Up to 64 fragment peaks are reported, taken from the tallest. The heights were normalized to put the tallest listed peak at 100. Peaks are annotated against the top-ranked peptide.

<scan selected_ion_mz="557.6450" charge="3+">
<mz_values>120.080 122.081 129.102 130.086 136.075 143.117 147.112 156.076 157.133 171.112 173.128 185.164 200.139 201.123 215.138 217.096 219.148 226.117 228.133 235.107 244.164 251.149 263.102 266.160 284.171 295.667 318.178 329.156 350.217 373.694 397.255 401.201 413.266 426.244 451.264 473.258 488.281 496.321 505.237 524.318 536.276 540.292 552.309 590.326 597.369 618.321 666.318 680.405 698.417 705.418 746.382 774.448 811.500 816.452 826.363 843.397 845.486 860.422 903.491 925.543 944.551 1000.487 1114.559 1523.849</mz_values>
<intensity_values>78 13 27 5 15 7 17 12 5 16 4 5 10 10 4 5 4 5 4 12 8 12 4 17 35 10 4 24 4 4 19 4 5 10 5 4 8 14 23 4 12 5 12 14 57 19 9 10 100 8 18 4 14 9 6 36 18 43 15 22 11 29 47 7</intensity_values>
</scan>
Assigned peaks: F immonium (120.080), y1-H2O (129.102), y1-NH3 (130.086), y1 (147.112), int(TV-CO) (173.128), int(NI-CO) (200.139), int(TV) (201.123), int(LT) (215.138), int(NI) (228.133), a2 (235.107), int(LH) (251.149), b2 (263.102), y2-H2O (266.160), y2 (284.171), int(VLH) (350.217), b6^2+ (373.694), y3 (397.255), int(TVLH) (451.264), y4 (496.321), b4 (505.237), a5 (590.326), y5 (597.369), b5 (618.321), y6-H2O (680.405), y6 (698.417), b6 (746.382), y7 (811.500), b7-NH3 (843.397), b7 (860.422), y8 (925.543), y13 (1523.849)
Assignment: FDKNIQNLTTVLHK, probability 99%
Modifications: none | Formula: C75H123N21O22 | Theoretical neutral mass: 1669.9152 Da | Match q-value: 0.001 | Neutral mass: 1669.913 Da

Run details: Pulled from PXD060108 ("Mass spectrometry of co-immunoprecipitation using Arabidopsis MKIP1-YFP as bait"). Organism of origin: Arabidopsis thaliana. Sample conditions: strain: Col-0; extract: anti-YFP co-immunoprecipitate. Cleaved with trypsin. The mass spectrometer used for acquisition was Q Exactive. Processing: isotope clusters collapsed and converted to charge 1; other peaks left as measured.